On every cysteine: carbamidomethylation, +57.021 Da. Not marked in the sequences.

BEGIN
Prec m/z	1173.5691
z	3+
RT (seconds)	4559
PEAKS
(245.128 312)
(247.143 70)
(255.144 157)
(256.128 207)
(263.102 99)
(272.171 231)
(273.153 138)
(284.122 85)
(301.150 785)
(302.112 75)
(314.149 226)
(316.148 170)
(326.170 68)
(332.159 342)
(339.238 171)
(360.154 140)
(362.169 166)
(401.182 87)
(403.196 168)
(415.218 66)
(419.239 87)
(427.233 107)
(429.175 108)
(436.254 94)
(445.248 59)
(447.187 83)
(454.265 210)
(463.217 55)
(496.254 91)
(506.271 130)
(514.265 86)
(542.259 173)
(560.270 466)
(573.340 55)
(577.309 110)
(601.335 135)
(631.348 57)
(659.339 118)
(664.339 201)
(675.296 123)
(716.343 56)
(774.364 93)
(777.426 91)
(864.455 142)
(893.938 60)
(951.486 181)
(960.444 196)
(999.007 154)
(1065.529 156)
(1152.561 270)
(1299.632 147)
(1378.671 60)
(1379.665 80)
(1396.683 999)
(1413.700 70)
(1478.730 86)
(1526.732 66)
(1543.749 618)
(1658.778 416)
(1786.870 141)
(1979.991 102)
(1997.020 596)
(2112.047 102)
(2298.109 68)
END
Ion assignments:
1396.68 → y13
301.15 → b3
1543.75 → y14
1997.02 → y18
560.27 → internal PFSLD
1658.78 → y15
332.16 → internal PFS
245.13 → y4-NH3²⁺
1152.56 → y11
272.17 → y2
314.15 → internal PFS-H2O
454.27 → internal DPLK
664.34 → y6
951.49 → y9
339.24 → internal PLK
316.15 → internal SLD
403.20 → internal ASFP
362.17 → internal VFD
255.14 → y2-NH3
1065.53 → y10
999.01 → y18²⁺
1299.63 → y12
864.46 → y8
1786.87 → y16
360.15 → internal FDP
273.15 → a3
601.34 → internal PLKDF
506.27 → y4
659.34 → internal PFSLDV
577.31 → y5
2112.05 → y19
1979.99 → y18-NH3
263.10 → internal FD
777.43 → y7
401.18 → internal DVW
419.24 → y3
1478.73 → y26²⁺
514.27 → internal LDVW
284.12 → b3-NH3
447.19 → internal DPFS
1379.67 → y13-NH3
302.11 → internal WD
247.14 → internal VF
2298.11 → y20
326.17 → internal DPL
1526.73 → y14-NH3
415.22 → internal SLDV
893.94 → y16²⁺
1378.67 → y13-H2O
463.22 → internal FSLD
Leading candidate: SNVFDPFSLDVWDPLKDFPFSNSSLSASFPR (prob. 0.99)
Modified residues: none | Molecular formula: C164H232N38O49 | Calculated mass: 3517.6830 Da | Error: +0.7 ppm | Matched intensity: 87% | Bonds covered: 20 of 30 | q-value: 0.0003 | Observed mass: 3517.685 Da | Residues the ladder does not order: S1-V3, F4-D5, P6-V11, P14-L15, P30-R31

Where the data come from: Protein cleavage by trypsin. Peptides were fragmented with HCD.